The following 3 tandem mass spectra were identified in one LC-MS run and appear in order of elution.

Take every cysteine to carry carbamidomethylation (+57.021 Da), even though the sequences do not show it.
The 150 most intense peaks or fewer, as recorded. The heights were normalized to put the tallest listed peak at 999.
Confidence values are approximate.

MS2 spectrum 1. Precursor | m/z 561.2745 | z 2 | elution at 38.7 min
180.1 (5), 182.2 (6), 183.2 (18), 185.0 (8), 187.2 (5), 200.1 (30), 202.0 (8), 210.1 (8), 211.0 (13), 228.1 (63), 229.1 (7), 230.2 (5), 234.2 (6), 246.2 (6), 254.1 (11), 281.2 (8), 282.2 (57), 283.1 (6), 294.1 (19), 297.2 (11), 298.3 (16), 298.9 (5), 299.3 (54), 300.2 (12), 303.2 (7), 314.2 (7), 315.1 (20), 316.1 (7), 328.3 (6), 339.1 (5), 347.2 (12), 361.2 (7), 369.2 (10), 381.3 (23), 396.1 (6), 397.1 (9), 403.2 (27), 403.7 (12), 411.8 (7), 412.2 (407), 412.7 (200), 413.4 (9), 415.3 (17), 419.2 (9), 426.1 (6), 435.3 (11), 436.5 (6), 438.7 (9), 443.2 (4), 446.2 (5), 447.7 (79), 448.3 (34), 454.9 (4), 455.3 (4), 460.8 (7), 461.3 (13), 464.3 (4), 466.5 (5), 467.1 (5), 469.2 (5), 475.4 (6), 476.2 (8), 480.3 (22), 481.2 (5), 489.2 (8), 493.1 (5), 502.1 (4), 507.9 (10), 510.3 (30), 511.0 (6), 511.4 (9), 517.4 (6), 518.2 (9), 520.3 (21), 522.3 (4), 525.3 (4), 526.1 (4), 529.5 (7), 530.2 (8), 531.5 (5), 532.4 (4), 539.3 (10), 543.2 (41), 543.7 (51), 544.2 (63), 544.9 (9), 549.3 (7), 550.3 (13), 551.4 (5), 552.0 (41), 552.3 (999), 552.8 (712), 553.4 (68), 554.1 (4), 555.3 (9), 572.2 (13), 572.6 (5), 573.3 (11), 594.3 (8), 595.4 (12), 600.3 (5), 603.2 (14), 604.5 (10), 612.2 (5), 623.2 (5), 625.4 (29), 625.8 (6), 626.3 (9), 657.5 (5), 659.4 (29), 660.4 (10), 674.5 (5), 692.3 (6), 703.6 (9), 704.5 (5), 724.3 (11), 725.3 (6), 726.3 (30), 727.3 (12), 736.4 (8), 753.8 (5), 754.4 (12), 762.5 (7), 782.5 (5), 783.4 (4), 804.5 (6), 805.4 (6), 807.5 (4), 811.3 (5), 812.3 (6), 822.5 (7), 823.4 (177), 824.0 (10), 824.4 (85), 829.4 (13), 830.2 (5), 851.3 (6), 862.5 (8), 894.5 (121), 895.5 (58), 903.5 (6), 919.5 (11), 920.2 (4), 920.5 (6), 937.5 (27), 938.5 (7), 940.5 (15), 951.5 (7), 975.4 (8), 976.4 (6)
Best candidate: QVAPTDESFK
Confidence in the match: near certain, 99%
Mods: none
Elemental formula: C49H76N12O18
Precursor error: -5.0 ppm
Cleavages seen: 6 of 9
Measured neutral mass: 1120.534 Da
Fragment ions: 200.1 is a(2); 228.1 is b(2); 282.2 is b(3)-NH3; 299.3 is b(3); 381.3 is y(3); 403.2 is y(7)-H2O++; 412.2 is y(7)++; 447.7 is y(8)++; 480.3 is b(5)-NH3; 481.2 is b(5)-NH3 isotope; 510.3 is y(4); 552.3 is p-H2O++; 625.4 is y(5); 726.3 is y(6); 727.3 is y(6) isotope; 823.4 is y(7); 894.5 is y(8); 895.5 is y(8) isotope

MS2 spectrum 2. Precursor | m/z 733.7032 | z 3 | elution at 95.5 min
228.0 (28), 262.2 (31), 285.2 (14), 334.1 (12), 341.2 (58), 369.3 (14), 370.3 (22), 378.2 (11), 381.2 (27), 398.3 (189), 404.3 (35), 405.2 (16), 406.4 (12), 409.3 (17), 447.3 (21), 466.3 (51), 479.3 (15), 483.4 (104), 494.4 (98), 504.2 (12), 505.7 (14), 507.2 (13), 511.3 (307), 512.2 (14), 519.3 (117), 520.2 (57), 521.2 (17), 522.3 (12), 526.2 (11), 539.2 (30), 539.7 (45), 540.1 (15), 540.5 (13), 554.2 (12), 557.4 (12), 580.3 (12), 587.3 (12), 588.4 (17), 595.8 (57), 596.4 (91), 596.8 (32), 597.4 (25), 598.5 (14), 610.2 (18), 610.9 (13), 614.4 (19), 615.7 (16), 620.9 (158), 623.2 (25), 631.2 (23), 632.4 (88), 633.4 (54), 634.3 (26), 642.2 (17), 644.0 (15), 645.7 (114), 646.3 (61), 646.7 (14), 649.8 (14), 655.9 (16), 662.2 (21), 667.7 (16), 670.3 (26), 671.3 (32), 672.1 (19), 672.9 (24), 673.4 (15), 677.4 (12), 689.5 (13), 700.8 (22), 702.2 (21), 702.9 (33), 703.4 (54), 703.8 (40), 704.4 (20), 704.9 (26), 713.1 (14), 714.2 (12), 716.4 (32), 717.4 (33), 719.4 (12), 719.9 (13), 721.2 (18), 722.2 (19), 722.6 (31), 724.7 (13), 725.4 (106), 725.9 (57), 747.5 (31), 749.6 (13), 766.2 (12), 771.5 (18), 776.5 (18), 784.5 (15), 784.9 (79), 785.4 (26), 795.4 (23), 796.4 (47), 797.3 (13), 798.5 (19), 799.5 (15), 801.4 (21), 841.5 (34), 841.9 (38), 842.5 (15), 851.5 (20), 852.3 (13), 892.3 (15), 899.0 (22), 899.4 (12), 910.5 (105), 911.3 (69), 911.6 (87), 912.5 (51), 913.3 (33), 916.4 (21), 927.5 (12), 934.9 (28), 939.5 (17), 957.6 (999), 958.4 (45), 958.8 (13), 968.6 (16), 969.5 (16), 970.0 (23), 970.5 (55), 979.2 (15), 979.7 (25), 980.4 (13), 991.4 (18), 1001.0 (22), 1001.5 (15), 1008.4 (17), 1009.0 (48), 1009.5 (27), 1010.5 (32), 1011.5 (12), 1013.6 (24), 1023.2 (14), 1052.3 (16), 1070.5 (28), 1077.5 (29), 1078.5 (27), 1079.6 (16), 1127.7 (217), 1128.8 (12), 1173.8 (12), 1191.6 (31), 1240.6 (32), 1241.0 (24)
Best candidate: LAAIEGDHQAALVDYIDAASR
Confidence in the match: near certain, 99%
Mods: none
Elemental formula: C95H151N27O33
Precursor error: -4.1 ppm
Cleavages seen: 9 of 20
Measured neutral mass: 2198.088 Da
Fragment ions: 262.2 is y(2); 398.3 is y(7)++; 519.3 is y(5); 632.4 is y(6); 645.7 is b(13)++; 670.3 is b(7); 702.9 is b(14)++; 795.4 is y(7); 851.5 is y(16)++; 910.5 is y(8); 911.3 is y(8) isotope; 1009.5 is y(9); 1077.5 is b(11)

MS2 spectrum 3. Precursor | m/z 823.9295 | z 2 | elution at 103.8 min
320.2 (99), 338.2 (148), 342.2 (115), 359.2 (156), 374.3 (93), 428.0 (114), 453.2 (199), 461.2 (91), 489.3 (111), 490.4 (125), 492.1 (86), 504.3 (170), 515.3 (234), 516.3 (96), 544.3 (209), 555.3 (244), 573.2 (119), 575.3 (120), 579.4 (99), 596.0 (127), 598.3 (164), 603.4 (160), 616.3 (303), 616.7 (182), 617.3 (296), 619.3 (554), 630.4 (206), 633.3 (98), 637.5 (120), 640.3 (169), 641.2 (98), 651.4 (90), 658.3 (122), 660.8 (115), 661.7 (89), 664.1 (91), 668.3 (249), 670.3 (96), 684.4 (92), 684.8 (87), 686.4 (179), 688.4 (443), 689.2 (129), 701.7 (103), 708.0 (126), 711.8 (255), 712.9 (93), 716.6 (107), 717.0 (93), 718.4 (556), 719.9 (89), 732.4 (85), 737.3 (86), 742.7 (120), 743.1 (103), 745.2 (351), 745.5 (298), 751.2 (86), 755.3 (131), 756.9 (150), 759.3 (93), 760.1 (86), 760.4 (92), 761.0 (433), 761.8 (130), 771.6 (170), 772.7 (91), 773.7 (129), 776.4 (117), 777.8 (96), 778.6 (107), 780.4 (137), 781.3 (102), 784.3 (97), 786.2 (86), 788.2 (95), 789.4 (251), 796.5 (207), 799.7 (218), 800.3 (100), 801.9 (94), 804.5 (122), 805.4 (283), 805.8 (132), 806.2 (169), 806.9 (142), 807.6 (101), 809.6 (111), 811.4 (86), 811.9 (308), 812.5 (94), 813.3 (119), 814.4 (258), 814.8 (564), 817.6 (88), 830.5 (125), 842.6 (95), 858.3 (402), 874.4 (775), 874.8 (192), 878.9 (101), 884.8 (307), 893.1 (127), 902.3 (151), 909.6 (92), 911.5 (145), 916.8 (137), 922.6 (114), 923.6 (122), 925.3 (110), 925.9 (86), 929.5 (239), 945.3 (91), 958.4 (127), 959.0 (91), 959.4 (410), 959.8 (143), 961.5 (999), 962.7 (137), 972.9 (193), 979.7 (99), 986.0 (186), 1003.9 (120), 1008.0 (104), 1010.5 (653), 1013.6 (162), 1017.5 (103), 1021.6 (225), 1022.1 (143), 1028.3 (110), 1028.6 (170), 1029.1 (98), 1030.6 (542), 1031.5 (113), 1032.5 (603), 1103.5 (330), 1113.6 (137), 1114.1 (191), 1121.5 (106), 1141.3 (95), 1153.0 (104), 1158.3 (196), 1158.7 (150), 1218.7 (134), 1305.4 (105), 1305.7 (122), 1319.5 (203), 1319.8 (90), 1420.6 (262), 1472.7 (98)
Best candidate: ITLTDAASGVVDTIDR
Confidence in the match: near certain, 99%
Mods: none
Elemental formula: C69H119N19O27
Precursor error: -4.8 ppm
Cleavages seen: 8 of 15
Measured neutral mass: 1645.844 Da
Fragment ions: 504.3 is y(4); 544.3 is b(5); 619.3 is y(5); 668.3 is b(7)-H2O; 686.4 is b(7); 718.4 is y(6); 814.8 is p-H2O++; 830.5 is b(9); 874.4 is y(8); 911.5 is b(10)-H2O; 929.5 is b(10); 961.5 is y(9); 962.7 is y(9) isotope; 1010.5 is b(11)-H2O; 1028.6 is b(11); 1032.5 is y(10); 1103.5 is y(11)

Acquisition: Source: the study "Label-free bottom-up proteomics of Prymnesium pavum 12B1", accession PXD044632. The sample was obtained from Prymnesium parvum. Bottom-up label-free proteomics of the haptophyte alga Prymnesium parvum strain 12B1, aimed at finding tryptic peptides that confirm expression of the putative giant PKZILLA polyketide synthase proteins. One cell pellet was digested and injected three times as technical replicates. Experimental condition: strain: 12B1; material: lyophilized cell pellet; extract: tryptic peptides (urea/SDS lysate). Cleaved with trypsin. Spectra from Orbitrap Fusion, fragmentation method CID. Expect fragment mass errors of up to 0.5 m/z.